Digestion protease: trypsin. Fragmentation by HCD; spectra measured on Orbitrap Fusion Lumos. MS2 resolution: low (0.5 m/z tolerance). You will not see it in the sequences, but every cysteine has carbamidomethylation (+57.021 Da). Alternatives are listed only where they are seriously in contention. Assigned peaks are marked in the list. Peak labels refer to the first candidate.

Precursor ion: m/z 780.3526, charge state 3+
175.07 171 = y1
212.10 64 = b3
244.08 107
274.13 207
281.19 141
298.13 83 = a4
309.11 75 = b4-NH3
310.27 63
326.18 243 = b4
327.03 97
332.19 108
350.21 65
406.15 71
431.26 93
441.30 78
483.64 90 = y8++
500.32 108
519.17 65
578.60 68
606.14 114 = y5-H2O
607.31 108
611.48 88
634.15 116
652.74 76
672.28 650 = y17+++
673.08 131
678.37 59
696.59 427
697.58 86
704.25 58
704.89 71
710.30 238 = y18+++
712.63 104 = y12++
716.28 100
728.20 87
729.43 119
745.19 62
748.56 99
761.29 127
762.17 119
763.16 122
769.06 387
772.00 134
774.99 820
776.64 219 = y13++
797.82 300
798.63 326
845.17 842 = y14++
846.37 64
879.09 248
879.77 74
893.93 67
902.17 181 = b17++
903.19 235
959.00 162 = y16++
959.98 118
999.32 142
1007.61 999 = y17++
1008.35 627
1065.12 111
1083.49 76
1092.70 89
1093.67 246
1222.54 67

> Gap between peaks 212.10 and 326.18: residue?
The distance between the peaks is 114.08, which fits the residue mass of asparagine (N), 114.04.

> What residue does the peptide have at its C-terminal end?
Arginine, written R.

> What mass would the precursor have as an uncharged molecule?
Taking the proton mass 1.00728 off the m/z and then multiplying by 3 gives 2338.036 Da.

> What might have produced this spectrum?
GPGNPLDHQITNERGESSCDR [99%]

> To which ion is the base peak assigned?
That peak, m/z 1007.61, is y17++: the last 17 residues (PLDHQITNERGESSCDR), charge 2+.

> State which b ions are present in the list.
b3, b4 and b17.